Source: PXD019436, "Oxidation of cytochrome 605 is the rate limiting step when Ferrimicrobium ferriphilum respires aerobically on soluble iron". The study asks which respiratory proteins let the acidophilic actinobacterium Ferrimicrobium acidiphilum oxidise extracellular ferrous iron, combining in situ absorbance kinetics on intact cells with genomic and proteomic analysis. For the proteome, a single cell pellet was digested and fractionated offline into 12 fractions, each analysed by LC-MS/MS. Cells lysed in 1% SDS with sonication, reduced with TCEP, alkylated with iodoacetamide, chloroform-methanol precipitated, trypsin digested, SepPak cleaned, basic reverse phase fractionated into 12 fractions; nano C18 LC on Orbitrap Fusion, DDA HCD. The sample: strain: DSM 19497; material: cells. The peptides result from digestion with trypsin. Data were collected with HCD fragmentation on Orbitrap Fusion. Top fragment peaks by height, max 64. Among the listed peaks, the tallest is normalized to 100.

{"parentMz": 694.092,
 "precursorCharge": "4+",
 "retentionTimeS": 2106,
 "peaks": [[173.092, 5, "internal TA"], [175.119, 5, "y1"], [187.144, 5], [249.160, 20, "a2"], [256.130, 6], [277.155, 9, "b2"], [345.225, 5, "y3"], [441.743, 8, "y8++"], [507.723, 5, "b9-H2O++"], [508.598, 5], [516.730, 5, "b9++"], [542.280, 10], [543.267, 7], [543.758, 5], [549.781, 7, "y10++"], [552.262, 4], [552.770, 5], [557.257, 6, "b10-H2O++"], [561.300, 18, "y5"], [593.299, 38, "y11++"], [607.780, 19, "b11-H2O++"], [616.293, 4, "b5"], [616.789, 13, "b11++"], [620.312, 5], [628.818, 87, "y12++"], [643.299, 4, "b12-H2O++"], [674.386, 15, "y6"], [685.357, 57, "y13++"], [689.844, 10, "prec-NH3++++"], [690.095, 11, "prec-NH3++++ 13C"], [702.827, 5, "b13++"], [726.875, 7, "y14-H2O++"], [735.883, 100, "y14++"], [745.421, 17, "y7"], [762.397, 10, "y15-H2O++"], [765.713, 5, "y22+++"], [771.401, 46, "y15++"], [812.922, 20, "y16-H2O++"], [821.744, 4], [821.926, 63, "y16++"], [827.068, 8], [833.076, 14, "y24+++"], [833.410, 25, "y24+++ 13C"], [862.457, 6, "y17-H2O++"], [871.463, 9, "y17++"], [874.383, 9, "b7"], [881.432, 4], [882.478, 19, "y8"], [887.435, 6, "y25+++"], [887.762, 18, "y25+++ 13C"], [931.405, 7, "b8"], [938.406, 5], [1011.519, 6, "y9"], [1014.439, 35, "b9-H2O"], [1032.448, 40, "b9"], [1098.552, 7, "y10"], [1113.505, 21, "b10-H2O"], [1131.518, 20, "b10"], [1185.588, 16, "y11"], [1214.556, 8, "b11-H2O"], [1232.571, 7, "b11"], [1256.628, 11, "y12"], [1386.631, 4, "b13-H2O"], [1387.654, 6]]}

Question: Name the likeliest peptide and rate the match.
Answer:
1) LYMAHQ(+0.98)EGTVTATLASSEHAISEAVR (prob. 0.95)

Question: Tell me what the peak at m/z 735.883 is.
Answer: Identity of m/z 735.883: y14++ - the last 14 residues (TLASSEHAISEAVR), charge 2+.

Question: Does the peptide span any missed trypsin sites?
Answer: No site was missed.